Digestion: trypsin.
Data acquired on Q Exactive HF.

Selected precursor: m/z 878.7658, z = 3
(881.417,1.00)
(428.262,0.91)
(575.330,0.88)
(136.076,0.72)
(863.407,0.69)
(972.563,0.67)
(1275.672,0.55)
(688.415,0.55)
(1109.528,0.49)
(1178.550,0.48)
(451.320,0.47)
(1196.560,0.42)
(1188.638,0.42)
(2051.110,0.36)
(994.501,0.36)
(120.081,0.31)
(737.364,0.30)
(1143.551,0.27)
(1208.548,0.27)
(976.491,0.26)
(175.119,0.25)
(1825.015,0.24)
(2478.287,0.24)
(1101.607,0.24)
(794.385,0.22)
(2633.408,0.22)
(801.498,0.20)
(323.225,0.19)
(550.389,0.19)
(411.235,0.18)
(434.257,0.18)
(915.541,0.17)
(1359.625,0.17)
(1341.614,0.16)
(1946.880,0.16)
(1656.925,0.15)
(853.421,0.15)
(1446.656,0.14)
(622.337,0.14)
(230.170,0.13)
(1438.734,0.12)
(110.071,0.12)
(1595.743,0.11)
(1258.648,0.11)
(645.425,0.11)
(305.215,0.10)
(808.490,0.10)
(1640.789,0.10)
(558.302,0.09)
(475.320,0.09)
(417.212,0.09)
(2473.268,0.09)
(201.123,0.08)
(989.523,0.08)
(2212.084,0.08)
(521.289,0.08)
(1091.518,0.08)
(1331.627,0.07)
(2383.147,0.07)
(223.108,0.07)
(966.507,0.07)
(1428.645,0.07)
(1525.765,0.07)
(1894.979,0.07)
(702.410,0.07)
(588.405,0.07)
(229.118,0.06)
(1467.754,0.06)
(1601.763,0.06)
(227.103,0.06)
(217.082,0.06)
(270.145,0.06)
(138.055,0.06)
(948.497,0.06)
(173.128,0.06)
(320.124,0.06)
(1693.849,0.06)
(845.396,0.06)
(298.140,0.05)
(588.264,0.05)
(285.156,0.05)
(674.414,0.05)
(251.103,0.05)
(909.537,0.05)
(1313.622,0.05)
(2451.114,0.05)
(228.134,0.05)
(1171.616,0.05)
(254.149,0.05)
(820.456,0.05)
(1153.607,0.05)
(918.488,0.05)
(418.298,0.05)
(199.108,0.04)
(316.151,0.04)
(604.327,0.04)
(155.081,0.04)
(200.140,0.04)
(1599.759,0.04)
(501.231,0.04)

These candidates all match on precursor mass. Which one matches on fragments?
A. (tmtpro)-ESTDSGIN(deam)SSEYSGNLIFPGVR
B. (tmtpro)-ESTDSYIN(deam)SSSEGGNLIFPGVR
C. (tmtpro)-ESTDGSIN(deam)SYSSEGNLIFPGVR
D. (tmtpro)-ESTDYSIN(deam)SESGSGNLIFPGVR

Candidate C: (tmtpro)-ESTDGSIN(deam)SYSSEGNLIFPGVR.

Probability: 99%
Ion assignments: 175.119 y1, 428.262 y4, 575.330 y5, 688.415 y6, 801.498 y7, 915.541 y8, 972.563 y9, 1101.607 y10, 1188.638 y11, 1275.672 y12, 1438.734 y13, 1525.765 y14, 1640.789 y15, 434.257 b1, 521.289 b2, 622.337 b3, 737.364 b4, 794.385 b5, 881.417 b6, 994.501 b7, 1109.528 b8, 1196.560 b9, 1359.625 b10, 1446.656 b11, 1946.880 b16, 411.235 y4-NH3, 558.302 y5-NH3, 1171.616 y11-NH3, 1258.648 y12-NH3, 604.327 b3-H2O, 863.407 b6-H2O, 976.491 b7-H2O, 1091.518 b8-H2O, 1178.550 b9-H2O, 1341.614 b10-H2O, 1428.645 b11-H2O, 853.421 a6, 966.507 a7, 1331.627 a10, 155.081 internal-PG, 173.128 internal-SI-CO, 200.140 internal-NL-CO, 201.123 internal-SI, 217.082 internal-TD, 223.108 internal-SY-CO, 228.134 internal-NL, 229.118 internal-IN(deam), 251.103 internal-SY, 254.149 internal-PGV, 285.156 internal-GNL, 298.140 internal-SIN(deam)-H2O, 316.151 internal-SIN(deam), 120.081 immonium F, 136.076 immonium Y, 305.215 whole tag